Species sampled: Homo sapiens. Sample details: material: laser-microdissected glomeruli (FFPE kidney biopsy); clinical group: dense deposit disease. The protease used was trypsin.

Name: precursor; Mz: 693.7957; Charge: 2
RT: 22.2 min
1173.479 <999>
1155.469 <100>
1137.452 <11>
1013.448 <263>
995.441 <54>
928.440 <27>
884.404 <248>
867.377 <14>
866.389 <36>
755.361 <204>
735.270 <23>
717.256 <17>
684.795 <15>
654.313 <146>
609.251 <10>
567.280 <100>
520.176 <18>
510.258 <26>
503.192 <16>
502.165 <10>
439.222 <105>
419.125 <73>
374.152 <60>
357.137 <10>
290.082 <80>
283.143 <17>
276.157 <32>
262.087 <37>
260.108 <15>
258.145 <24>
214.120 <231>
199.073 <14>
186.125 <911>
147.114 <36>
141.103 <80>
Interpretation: (+57.02)-GVC(+57.02)EETSGAYEK (prob. 60%) / something else (prob. 40%)
Observed mass: 1385.577 Da
Fragment assignments: [(1173.479, "y10"), (186.125, "a2"), (1013.448, "y9"), (884.404, "y8"), (214.120, "b2"), (755.361, "y7"), (654.313, "y6"), (439.222, "y3"), (567.280, "y5"), (1155.469, "y10-H2O"), (290.082, "int. C(+57.02)E"), (419.125, "int. C(+57.02)EE"), (374.152, "b3"), (995.441, "y9-H2O"), (262.087, "int. C(+57.02)E-CO"), (147.114, "y1"), (866.389, "y8-H2O"), (276.157, "y2"), (510.258, "y4"), (258.145, "y2-H2O"), (520.176, "int. C(+57.02)EET"), (503.192, "b4"), (260.108, "int. VC(+57.02)"), (684.795, "p-H2O^2"), (867.377, "y8-NH3")]